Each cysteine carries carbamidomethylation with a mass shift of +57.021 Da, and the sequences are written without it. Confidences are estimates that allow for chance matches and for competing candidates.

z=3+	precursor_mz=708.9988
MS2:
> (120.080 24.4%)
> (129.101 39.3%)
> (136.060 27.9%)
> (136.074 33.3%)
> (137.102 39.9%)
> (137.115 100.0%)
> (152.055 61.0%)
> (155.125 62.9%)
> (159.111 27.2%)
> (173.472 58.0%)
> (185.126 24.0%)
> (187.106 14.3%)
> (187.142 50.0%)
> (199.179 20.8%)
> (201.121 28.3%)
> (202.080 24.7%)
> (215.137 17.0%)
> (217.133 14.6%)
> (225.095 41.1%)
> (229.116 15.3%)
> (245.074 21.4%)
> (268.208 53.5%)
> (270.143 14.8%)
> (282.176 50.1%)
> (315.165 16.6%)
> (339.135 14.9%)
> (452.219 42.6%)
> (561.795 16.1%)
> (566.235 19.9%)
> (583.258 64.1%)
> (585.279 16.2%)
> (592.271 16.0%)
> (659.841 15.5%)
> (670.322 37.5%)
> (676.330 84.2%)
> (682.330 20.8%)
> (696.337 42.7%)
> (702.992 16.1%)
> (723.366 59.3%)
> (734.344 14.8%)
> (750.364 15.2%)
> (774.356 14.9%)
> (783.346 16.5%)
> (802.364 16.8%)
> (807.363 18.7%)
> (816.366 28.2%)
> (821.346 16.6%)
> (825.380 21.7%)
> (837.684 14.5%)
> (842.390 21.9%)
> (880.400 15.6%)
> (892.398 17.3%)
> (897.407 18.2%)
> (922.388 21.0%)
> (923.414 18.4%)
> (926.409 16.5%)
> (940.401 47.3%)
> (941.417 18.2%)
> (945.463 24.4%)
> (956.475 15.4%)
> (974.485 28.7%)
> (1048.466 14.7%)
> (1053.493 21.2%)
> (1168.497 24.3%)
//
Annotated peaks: 137.12 -> y1-H2O, 155.13 -> y1, 201.12 -> internal-DL-CO, 202.08 -> internal-SN, 225.10 -> b2, 229.12 -> internal-DL, 245.07 -> internal-ED, 268.21 -> y2, 315.17 -> internal-SNL, 339.14 -> b3, 452.22 -> b4, 566.24 -> b5-NH3, 583.26 -> b5, 676.33 -> prec-H3PO4^3, 696.34 -> b6, 702.99 -> prec-H2O^3, 723.37 -> y6-H3PO4, 807.36 -> b7-H2O, 821.35 -> y6, 825.38 -> b7, 880.40 -> b15-H3PO4^2, 922.39 -> b8-H2O, 940.40 -> b8, 941.42 -> b8 13C, 945.46 -> y16-H3PO4^2, 974.49 -> y8-H3PO4, 1053.49 -> b9
Candidates:
  HSNLMLEDLDK[Label:13C(6)15N(2)]S[Phospho]QEEIK[Label:13C(6)15N(2)], 0.99
Calculated mass: 2123.9781 Da
Precursor mass error: -1.7 ppm
From protein: Protein 4.1 (EPB41, P11171)
Location: 663-679
Order not shown by the fragments: H1-S2, D10-K11, S12-E15

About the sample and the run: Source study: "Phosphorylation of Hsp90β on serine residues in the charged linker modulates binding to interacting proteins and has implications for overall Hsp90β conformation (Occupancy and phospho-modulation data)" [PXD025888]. This sample is of Homo sapiens origin. MS used: Orbitrap Fusion.